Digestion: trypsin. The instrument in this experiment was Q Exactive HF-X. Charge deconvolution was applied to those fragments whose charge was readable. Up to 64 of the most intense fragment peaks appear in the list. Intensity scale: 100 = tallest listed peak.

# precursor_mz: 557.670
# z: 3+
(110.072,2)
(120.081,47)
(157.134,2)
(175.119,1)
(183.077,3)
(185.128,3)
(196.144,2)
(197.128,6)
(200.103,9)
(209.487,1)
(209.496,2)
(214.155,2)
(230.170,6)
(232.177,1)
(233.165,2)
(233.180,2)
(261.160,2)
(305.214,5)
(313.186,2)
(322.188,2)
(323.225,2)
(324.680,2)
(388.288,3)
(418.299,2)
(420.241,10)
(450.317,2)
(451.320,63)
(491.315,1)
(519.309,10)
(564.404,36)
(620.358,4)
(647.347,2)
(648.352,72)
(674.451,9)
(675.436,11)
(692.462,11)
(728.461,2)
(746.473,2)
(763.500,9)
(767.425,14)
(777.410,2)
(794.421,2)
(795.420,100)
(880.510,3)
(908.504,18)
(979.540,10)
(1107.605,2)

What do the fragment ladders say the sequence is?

The precursor appears at m/z 557.670 with charge 3+; its neutral mass is 1669.988 Da.

y-ion ladder, read starting at the C-terminus, from H2O plus a proton (19.018):
y1 451.320: +432.302 = K(+304.21)
y2 564.404: +113.084 = L/I
y3 692.462: +128.058 = Q
y4 763.500: +71.038 = A
How far from the last y ion to MH+? 907.50 = a gap of unknown composition

b ladder as read from the N-terminus, with a proton (1.007) as the base:
b1 420.241: +419.234 = D with the terminal +304.21
b2 519.309: +99.068 = V
b3 648.352: +129.043 = E
b4 795.420: +147.068 = F
b5 908.504: +113.084 = L/I
b6 979.540: +71.036 = A
b7 1107.605: +128.065 = Q
Last b ion to whole peptide (MH+, less water): 545.38 = a gap that may be K(+304.21) + L/I (this step gives no order)

We match the spectrum to (tmtpro)-DVEFLAQLK(tmtpro), calculated mass 1669.990 Da. The masses do not tell L from I, so that choice is not read from the ladders.

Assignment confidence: 99%
Peak labels:
mz,ion
451.320,y1 +K(tmtpro)
564.404,y2 +L
692.462,y3 +Q
763.500,y4 +A
420.241,b1 +(tmtpro)-D
519.309,b2 +V
648.352,b3 +E
795.420,b4 +F
908.504,b5 +L
979.540,b6 +A
1107.605,b7 +Q
674.451,y3-H2O
675.436,y3-NH3
746.473,y4-NH3
777.410,b4-H2O
491.315,a2
620.358,a3
767.425,a4
880.510,a5
157.134,int(LA-CO)
185.128,int(LA)
200.103,int(AQ)
233.165,int(FL-CO)
261.160,int(FL)
313.186,int(LAQ)
120.081,immonium F
305.214,tag ion